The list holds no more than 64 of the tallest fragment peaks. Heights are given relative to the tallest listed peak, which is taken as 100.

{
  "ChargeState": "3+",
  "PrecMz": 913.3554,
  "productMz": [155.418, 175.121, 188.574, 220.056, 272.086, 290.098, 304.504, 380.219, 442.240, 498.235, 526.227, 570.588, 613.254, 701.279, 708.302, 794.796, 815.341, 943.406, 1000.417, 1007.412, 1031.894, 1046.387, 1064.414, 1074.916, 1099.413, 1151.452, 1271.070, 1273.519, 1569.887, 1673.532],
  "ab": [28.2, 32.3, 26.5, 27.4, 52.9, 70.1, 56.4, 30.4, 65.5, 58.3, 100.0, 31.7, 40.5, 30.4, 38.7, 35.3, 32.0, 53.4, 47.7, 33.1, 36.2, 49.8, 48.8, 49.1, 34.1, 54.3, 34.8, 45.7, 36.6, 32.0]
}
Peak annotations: y1 at 175.121, b3-H2O at 272.086, b3 at 290.098, y4-CH4SO at 442.240, b5 at 526.227, b6 at 613.254, b14++ at 701.279, y6 at 708.302, y9-CH4SO at 943.406, y9 at 1007.412, b11 at 1046.387, y10 at 1064.414, b12-H2O at 1099.413, y11 at 1151.452
Rank 1: SSDVHSSGSSDAHM[Oxidation]DASGPSDSDM[Oxidation]PSR (highly likely)
Mods: oxidation on M14 and oxidation on M24; Formula: C103H160N34O50S2; Monoisotopic mass: 2737.0464 Da; Error: -0.7 ppm; Share of listed intensity explained: 54%; Bonds covered: 10 of 26; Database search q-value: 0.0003; Protein: U2 snRNP-associated SURP motif-containing protein (U2SURP, O15042); Measured neutral mass: 2737.044 Da

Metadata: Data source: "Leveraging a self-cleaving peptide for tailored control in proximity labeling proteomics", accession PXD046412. The sample is from Homo sapiens. Conditions of this sample: material: cells; extract: streptavidin pull-down of biotinylated proteins. The peptides result from digestion with trypsin. Recorded on Q Exactive HF. Where isotope peaks gave a fragment's charge, it was converted to its singly charged m/z.